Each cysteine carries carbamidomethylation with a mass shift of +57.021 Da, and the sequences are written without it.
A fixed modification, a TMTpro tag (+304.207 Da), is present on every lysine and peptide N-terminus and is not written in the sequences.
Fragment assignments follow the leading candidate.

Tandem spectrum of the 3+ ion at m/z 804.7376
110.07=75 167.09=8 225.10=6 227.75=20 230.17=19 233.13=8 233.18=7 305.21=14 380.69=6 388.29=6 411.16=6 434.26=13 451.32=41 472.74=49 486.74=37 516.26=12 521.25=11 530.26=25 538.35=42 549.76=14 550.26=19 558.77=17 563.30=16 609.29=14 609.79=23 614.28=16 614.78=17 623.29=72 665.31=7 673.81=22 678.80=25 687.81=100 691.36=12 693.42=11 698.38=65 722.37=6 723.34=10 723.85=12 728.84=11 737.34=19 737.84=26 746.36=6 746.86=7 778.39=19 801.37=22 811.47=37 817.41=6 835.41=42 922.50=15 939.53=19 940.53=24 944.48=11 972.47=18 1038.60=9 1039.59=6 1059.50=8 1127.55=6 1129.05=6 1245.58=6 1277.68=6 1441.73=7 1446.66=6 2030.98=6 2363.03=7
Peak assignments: [(451.32, "y1 +K"), (538.35, "y2 +S"), (698.38, "y3 +C"), (811.47, "y4 +L"), (939.53, "y5 +Q"), (1038.60, "y6 +V"), (434.26, "b1 +E"), (563.30, "b2 +E"), (691.36, "b3 +Q"), (778.39, "b4 +S"), (835.41, "b5 +G"), (972.47, "b6 +H"), (486.74, "b6++"), (1059.50, "b7 +S"), (530.26, "b7++"), (558.77, "b8++ +G"), (1245.58, "b9 +E"), (623.29, "b9++"), (687.81, "b10++ +E"), (737.34, "b11++ +V"), (801.37, "b12++ +Q"), (922.50, "y5-NH3"), (817.41, "b5-H2O"), (521.25, "b7-H2O++"), (549.76, "b8-H2O++"), (614.28, "b9-H2O++"), (678.80, "b10-H2O++"), (944.48, "a6"), (225.10, "internal-HS"), (110.07, "imm H"), (305.21, "tag ion"), (614.78, "b9-H2O++ iso1"), (737.84, "b11++ iso1")]
Top candidate: EEQSGHSGEEVQLCSK
Probability correct: 0.99
Formula: C87[13C]14H164N24[15N]4O37S
Calculated monoisotopic mass: 2411.1884 Da
Error: +1.1 ppm
Matched intensity: 71%
Measured neutral mass: 2411.191 Da
Stretches of unproven order: none

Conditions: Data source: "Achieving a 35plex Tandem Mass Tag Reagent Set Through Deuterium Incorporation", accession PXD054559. In terms of species, the sample is from Homo sapiens. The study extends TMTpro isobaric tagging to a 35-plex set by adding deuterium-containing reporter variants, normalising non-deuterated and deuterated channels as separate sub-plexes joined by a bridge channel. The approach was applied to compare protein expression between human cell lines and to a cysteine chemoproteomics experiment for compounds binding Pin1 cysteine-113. Experimental condition: material: cells. The protease here was trypsin. For these spectra the fragmentation method was HCD.